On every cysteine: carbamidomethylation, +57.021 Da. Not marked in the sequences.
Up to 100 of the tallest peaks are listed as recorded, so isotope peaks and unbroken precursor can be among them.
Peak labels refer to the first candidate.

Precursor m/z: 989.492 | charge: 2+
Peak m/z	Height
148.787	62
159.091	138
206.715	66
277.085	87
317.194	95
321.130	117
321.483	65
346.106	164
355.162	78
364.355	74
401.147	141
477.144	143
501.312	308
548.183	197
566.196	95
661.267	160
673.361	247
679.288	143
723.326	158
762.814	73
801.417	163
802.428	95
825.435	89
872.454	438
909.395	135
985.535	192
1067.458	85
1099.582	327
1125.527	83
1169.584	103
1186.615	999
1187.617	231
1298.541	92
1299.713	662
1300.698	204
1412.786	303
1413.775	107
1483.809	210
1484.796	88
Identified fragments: 317.19 y3, 501.31 y5, 673.36 y7, 801.42 y8, 872.45 y9, 985.54 y10, 1099.58 y11, 1186.62 y12, 1299.71 y13, 1412.79 y14, 1483.81 y15, 277.09 b2, 566.20 b5, 679.29 b6, 1169.58 y12-NH3, 346.11 b3-H2O, 477.14 b4-H2O, 548.18 b5-H2O, 661.27 b6-H2O, 802.43 y8 isotope, 1187.62 y12 isotope
Likeliest peptide: EM(ox)SMALLSNLAQGDALAAR (prob. 98%)
Theoretical neutral mass: 1976.9659 Da
Matched intensity: 74%
Bond coverage: 12 of 18
Source protein: AT-rich interactive domain-containing protein 1B (ARID1B, Q8NFD5)
Taxon: Homo sapiens
Neutral mass: 1976.969 Da

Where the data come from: Material from Homo sapiens was analysed. Recorded for this sample: material: primary CD4 T cells; extract: anti-PKCθ immunoprecipitation. The protein sample was treated with trypsin for digestion.